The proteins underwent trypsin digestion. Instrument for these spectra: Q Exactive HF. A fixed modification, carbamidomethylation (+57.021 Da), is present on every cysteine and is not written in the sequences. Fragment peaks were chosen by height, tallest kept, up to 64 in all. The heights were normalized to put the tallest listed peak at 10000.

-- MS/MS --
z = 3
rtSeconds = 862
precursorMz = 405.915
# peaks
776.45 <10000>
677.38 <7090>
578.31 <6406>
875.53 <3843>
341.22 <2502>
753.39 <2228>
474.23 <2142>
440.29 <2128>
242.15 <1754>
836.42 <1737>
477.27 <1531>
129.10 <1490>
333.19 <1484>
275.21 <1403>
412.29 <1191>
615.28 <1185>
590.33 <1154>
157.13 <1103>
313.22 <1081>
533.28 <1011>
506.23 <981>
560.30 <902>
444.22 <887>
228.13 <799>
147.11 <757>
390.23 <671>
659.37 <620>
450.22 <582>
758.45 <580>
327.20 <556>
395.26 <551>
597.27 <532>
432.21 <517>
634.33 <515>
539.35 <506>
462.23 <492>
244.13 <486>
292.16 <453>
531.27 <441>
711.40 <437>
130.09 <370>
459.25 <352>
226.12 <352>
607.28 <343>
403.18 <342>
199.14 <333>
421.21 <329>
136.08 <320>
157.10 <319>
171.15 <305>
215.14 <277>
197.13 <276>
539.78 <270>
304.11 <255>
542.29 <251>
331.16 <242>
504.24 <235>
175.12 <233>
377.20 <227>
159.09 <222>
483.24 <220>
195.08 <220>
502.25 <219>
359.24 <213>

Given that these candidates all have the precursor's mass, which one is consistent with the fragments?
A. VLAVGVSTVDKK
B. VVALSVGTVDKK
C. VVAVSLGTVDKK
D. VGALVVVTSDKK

The answer is VGALVVVTSDKK, option D. Matches (b and y ions) = 7 for A, 4 for B, 4 for C and 13 for D.

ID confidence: firm
Ions assigned: 129.10: a2 | 130.09: y1-NH3 | 147.11: y1 | 157.10: b2 | 171.15: VV-CO internal | 199.14: VV internal | 228.13: b3 | 242.15: GAL internal | 244.13: DK internal | 275.21: y2 | 304.11: TSD internal | 313.22: a4 | 331.16: SDK internal | 341.22: b4 | 390.23: y3 | 403.18: VTSD internal | 412.29: a5 | 432.21: TSDK internal | 440.29: b5 | 459.25: y4-H2O | 477.27: y4 | 539.35: b6 | 560.30: y5-H2O | 578.31: y5 | 659.37: y6-H2O | 677.38: y6 | 776.45: y7 | 875.53: y8